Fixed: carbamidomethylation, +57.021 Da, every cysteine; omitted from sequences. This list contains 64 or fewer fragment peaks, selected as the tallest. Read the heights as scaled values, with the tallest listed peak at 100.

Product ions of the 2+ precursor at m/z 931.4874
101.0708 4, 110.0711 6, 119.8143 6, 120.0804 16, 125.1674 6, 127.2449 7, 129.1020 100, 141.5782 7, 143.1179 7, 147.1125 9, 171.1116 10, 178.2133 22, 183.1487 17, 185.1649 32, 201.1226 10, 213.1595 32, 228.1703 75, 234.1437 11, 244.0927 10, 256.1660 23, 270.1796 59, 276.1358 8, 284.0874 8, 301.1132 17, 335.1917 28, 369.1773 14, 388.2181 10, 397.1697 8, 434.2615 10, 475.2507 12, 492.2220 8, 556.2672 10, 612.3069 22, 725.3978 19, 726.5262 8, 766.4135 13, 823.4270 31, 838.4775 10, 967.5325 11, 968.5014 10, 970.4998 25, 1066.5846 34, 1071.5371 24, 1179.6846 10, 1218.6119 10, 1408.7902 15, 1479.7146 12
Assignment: VLGLSSSFTFGGFQVTSK
Est. probability: 99%
Modifications: none
Formula: C86H132N20O26
Monoisotopic mass: 1860.9622 Da
Mass error: -1.0 ppm
Share of listed intensity explained: 49%
Precursor neutral mass: 1860.960 Da
Residues whose order the peaks leave open: V1-L2, G12-Q14
Peak assignments: immonium Q 101.0708, immonium F 120.0804, y1-H2O 129.1020, y1 147.1125, a2 185.1649, b2 213.1595, y2 234.1437, b3 270.1796, y3 335.1917, y4 434.2615, y7 766.4135, y8 823.4270, y9 970.4998, y10 1071.5371, y11 1218.6119, y14 1479.7146

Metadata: Cleavage enzyme: trypsin. Tandem mass spectra were obtained on Orbitrap Fusion Lumos.